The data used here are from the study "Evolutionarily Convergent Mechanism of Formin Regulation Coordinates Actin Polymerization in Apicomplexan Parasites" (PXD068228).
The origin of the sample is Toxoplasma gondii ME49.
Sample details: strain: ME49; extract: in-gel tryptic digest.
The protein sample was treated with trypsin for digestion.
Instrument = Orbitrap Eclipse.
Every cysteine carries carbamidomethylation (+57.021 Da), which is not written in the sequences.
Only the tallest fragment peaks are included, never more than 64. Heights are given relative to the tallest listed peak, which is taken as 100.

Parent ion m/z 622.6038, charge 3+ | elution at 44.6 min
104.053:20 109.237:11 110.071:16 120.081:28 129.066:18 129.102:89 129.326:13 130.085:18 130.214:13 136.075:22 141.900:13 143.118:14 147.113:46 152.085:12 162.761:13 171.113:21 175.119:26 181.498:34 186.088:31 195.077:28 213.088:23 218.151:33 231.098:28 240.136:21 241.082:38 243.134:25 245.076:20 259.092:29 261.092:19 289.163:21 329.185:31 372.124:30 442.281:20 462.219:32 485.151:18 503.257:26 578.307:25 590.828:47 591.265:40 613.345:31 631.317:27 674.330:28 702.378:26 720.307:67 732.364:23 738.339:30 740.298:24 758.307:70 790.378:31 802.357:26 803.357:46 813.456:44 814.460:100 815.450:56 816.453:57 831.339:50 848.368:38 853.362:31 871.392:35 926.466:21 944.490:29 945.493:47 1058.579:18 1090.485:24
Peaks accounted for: 104.053 -> immonium M, 129.102 -> y1-H2O, 130.085 -> y1-NH3, 147.113 -> y1, 218.151 -> y2, 231.098 -> a2, 241.082 -> b2-H2O, 259.092 -> b2, 329.185 -> y3-H2O, 372.124 -> b3-H2O, 462.219 -> y4, 591.265 -> y5, 674.330 -> y11²⁺, 720.307 -> y6, 758.307 -> b6-H2O, 831.339 -> y7-NH3, 848.368 -> y7, 871.392 -> b7-H2O, 1090.485 -> y9
Top candidate: EEMEKELEQEEDEAK, probability 99%
Mods: none
Calculated mass: 1864.7884 Da
Error: +0.6 ppm
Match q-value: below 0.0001
Residues the ladder does not order: M3-E4, K5-E6, L7-E8, D12-E13